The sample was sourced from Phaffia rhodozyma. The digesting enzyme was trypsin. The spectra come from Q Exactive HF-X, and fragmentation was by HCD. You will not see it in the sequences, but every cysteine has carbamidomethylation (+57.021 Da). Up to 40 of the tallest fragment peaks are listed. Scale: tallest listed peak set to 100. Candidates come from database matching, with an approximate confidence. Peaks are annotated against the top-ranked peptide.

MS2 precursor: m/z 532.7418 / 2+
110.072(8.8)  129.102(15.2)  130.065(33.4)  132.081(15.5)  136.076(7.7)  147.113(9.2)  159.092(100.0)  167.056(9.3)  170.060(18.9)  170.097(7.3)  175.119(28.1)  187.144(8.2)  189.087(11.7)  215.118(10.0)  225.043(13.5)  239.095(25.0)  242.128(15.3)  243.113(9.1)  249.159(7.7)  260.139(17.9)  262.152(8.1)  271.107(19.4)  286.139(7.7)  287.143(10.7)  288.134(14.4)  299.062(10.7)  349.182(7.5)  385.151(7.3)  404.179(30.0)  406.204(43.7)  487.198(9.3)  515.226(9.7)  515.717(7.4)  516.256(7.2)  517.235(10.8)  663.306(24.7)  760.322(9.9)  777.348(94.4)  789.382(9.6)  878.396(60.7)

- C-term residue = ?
  R, that is, arginine.

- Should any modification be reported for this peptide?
  No, none.

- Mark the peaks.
  175.119: y(1)+; 262.152: y(2)+; 349.182: y(3)+; 406.204: y(4)+; 663.306: y(6)+; 777.348: y(7)+; 878.396: y(8)+; 288.134: b(2)+; 516.256: y(5)-H2O+; 517.235: y(5)-NH3+; 760.322: y(7)-NH3+; 385.151: b(3)-NH3+; 260.139: a(2)+; 159.092: imm(W)

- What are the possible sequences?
  WTNEQGSSR, probability 0.99

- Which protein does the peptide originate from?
  Phosphoribosylformylglycinamidine synthase (A0A0F7SFA4), residues 902 to 910.